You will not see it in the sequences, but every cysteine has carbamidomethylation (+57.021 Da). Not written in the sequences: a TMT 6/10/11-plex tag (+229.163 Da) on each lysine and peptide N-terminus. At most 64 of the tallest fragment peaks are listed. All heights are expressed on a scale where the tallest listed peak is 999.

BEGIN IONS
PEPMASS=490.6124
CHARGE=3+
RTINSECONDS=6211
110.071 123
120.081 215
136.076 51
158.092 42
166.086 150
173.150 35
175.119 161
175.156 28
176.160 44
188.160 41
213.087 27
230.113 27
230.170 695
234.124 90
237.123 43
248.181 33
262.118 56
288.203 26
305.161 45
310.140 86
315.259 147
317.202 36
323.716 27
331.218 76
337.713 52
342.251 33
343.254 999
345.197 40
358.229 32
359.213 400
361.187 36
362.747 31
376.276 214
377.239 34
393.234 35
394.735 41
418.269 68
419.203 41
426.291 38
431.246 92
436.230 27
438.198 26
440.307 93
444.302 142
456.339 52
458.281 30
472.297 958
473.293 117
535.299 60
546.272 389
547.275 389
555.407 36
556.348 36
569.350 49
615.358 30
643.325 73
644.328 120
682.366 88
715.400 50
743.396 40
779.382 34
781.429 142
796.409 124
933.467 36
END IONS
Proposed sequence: LPPHNFVNFR
P(correct): 0.99
Chemical formula: C67[13C]4H105N18[15N]O15
Calculated monoisotopic mass: 1468.8142 Da
Share of listed intensity explained: 40%
Cleavages seen: 8 of 9
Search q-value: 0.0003
Measured neutral mass: 1468.815 Da
Peaks accounted for:
- 175.119: y1
- 436.230: y3
- 535.299: y4
- 682.366: y5
- 796.409: y6
- 933.467: y7
- 343.254: b1
- 440.307: b2
- 337.713: b4²⁺
- 394.735: b5²⁺
- 158.092: y1-NH3
- 305.161: y2-NH3
- 419.203: y3-NH3
- 779.382: y6-NH3
- 315.259: a1
- 361.187: int(NFV)
- 110.071: imm. H
- 120.081: imm. F
- 230.170: whole tag

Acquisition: The analysed material came from Sus scrofa domesticus. Sample conditions: material: lung tissue; tmt mix: control and hydrogen sulfide inhalation lung samples; fraction: fraction 4. Digestion of the proteins employed trypsin. Data were collected with HCD fragmentation on Orbitrap Fusion Lumos.